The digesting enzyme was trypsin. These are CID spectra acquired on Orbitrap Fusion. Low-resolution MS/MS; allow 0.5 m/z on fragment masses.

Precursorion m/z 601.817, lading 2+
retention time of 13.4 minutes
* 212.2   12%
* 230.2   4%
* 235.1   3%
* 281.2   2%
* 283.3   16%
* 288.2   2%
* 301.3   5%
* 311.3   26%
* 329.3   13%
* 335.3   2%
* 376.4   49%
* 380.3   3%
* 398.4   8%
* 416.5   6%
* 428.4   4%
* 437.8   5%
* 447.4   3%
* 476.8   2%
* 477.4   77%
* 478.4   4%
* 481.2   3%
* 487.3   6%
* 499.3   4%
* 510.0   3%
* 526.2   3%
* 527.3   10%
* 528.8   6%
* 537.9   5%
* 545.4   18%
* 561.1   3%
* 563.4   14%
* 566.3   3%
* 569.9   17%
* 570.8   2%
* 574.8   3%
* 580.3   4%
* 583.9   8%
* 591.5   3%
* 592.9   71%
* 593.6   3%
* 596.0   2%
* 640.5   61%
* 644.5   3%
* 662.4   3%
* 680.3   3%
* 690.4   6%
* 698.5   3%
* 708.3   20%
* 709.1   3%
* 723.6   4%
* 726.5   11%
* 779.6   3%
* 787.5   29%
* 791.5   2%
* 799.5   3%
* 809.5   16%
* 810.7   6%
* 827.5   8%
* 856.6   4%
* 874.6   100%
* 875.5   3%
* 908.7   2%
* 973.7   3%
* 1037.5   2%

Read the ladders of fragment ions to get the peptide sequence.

Neutral mass 1201.619 Da (precursor m/z 601.817, 2+).

y series (read from the C-terminus; start 19.018, water plus a proton):
y1 376.4: +357.4 = K(+229.16)
y2 477.4: +101.0 = T
y3 640.5: +163.1 = Y
y4 787.5: +147.0 = possibly F, or M(+15.99)
y5 874.6: +87.1 = S
y6 973.7: +99.1 = V
Difference between MH+ and the last y ion: 228.9 = a gap, perhaps D + N, or Q + T

b ladder (N-terminus first), start = proton (1.007):
b? 230.2: +229.2 = a gap, perhaps D + N, or Q + T
b? 329.3: +99.1 = V
b? 563.4: +234.1 = a gap, perhaps A + Y, or F + S, or H + P, or M(+15.99) + S
b? 726.5: +163.1 = Y
b? 827.5: +101.0 = T
Last b ion to MH+ minus water: 357.1 = K(+229.16)

So far the sequence reads [gap 229.2]VS[gap 147.0]YTK(tmt), with masses in place of the unread parts.

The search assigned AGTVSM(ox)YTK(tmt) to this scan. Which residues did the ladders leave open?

- AGT: calculated 229.106, observed 229.2
- M(ox): calculated 147.035, observed 147.0
Total: 1201.622 Da calculated, 1201.619 Da from the precursor.

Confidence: confident, 99%
Annotated peaks:
| m/z | ion |
|---|---|
| 376.4 | y1 |
| 477.4 | y2 |
| 640.5 | y3 |
| 787.5 | y4 |
| 874.6 | y5 |
| 973.7 | y6 |
| 537.9 | y7^2 |
| 230.2 | b3 |
| 329.3 | b4 |
| 563.4 | b6 |
| 726.5 | b7 |
| 827.5 | b8 |
| 856.6 | y5-H2O |
| 212.2 | b3-H2O |
| 311.3 | b4-H2O |
| 398.4 | b5-H2O |
| 545.4 | b6-H2O |
| 708.3 | b7-H2O |
| 809.5 | b8-H2O |
| 698.5 | a7 |
| 799.5 | a8 |
| 592.9 | precursor-H2O^2 |
| 478.4 | y2 M+1 |
| 875.5 | y5 M+1 |